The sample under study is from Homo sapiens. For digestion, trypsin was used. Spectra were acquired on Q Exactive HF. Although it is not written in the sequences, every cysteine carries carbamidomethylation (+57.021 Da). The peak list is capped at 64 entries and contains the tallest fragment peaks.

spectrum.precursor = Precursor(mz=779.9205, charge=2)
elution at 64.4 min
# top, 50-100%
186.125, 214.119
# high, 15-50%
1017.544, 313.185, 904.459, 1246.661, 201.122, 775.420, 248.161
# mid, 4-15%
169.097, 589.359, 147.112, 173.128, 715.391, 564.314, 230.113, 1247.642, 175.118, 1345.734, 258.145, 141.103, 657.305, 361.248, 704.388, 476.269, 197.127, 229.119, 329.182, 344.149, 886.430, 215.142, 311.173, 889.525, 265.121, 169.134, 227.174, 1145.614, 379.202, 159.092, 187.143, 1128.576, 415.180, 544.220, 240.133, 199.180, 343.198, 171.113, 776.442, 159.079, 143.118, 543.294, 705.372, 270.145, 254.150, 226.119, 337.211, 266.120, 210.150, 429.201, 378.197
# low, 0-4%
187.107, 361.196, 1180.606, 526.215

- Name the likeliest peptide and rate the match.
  {"NVVTQLEADLDITK": "99%"}

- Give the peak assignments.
  y1+: 147.112
int VT-CO: 173.128
a2+: 186.125
int IT-CO: 187.143
int VT: 201.122
b2+: 214.119
int IT: 215.142
int DL: 229.119
int TQ: 230.113
y2+: 248.161
int VTQ-H2O: 311.173
b3+: 313.185
int VTQ: 329.182
int TQL: 343.198
int DLD: 344.149
y3+: 361.248
y7-H2O++: 379.202
int ADLD: 415.180
int LEAD: 429.201
y4+: 476.269
y5+: 589.359
y6+: 704.388
y7+: 775.420
y8+: 904.459
y9+: 1017.544
y10-NH3+: 1128.576
y10+: 1145.614
b11-H2O+: 1180.606
y11+: 1246.661
y12+: 1345.734

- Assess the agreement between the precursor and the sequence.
  Taking 779.9198 as the calculated m/z, the error equals +0.9 ppm.

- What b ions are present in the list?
  b2 and b3.

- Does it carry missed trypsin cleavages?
  Zero.